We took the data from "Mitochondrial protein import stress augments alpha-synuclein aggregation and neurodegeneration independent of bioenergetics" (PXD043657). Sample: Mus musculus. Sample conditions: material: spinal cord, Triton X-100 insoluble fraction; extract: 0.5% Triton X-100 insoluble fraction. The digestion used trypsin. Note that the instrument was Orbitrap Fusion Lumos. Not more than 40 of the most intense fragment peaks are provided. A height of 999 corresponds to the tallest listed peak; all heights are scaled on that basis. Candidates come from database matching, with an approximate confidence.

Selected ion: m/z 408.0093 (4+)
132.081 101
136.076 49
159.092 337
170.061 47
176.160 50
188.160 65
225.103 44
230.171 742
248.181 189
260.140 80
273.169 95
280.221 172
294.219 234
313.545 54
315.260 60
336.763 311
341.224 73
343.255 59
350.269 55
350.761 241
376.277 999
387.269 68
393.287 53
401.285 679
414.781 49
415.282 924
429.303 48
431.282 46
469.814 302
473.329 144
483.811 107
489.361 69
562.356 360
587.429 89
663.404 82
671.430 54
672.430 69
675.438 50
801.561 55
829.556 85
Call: (+229.16)-K(+229.16)LEHTWK(+229.16)
Confidence: 0.99
Monoisotopic mass: 1628.0018 Da; Precursor error: +3.8 ppm; Intensity explained: 59%; Bonds covered: 6 of 6; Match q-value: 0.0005; Source protein: Phosphatidylinositol 4-phosphate 5-kinase type-1 gamma (Pip5k1c, O70161); Position in protein: 408-414; Measured neutral mass: 1628.008 Da; Order not fixed by the main ion series: none
What each peak is:
132.081 101 ?
136.076 49 ?
159.092 337 imm. W
170.061 47 ?
176.160 50 ?
188.160 65 ?
225.103 44 ?
230.171 742 intact tag
248.181 189 ?
260.140 80 ?
273.169 95 y2-NH3 2+
280.221 172 ?
294.219 234 b1 2+
313.545 54 ?
315.260 60 ?
336.763 311 ?
341.224 73 ?
343.255 59 ?
350.269 55 ?
350.761 241 b2 2+
376.277 999 y1
387.269 68 ?
393.287 53 ?
401.285 679 ?
414.781 49 ?
415.282 924 b3 2+
429.303 48 ?
431.282 46 ?
469.814 302 ?
473.329 144 ?
483.811 107 b4 2+
489.361 69 ?
562.356 360 y2
587.429 89 b1
663.404 82 y3
671.430 54 ?
672.430 69 ?
675.438 50 ?
801.561 55 a3
829.556 85 b3